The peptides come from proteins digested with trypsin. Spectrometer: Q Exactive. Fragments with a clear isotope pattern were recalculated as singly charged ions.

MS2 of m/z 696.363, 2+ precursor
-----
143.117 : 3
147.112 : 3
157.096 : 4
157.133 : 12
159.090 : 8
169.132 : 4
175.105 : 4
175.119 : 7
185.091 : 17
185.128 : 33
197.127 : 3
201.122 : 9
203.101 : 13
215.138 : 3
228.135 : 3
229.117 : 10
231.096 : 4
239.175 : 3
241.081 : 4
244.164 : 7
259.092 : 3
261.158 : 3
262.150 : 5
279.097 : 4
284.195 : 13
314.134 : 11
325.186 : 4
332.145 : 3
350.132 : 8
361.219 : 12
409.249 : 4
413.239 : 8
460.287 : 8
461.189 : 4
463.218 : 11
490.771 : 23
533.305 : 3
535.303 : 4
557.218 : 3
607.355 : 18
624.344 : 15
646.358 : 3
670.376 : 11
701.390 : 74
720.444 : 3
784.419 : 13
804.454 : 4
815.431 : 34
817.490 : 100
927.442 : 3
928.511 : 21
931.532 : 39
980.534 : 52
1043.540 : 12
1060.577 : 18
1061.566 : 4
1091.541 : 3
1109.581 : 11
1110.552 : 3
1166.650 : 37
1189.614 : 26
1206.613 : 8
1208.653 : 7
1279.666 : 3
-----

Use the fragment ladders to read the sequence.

The uncharged mass of the precursor at m/z 696.363 (2+) is 1390.711 Da.

Stepping through the y ions from the C-terminus, beginning from water plus a proton (19.018):
y1 175.119: +156.101 = R
y2 262.150: +87.031 = S
y3 361.219: +99.069 = V
y4 460.287: +99.068 = V
y5 607.355: +147.068 = F
y6 720.444: +113.089 = L/I
y7 817.490: +97.046 = P
y8 931.532: +114.042 = N
y9 1060.577: +129.045 = E
y10 1189.614: +129.037 = E
Final y -> MH+: 202.10 = tentatively T + T

b series from the N-terminal end, starting value H+ (1.007):
b2 203.101: +202.094 = perhaps A + M, or C + V, or T + T (order unknown)
b3 332.145: +129.044 = E
b4 461.189: +129.044 = E

These singly charged ions give only part of the sequence: {202.094}EENPLFVVSR. Leu and Ile weigh the same, so both are written L.

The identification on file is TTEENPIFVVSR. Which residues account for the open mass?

202.094 = TT (calculated 202.095)
Whole peptide: calculated 1390.709 Da, measured 1390.711.

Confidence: secure, 99%
Annotation: {"a2": 175.105, "y1": 175.119, "b2-18": 185.091, "b2": 203.101, "y2": 262.150, "b3-18": 314.134, "internal-NPI": 325.186, "b3": 332.145, "y3": 361.219, "y7^2": 409.249, "y4": 460.287, "b4": 461.189, "b5-18": 557.218, "y5": 607.355, "y6": 720.444, "y7": 817.490, "y8": 931.532, "y9": 1060.577, "y10": 1189.614}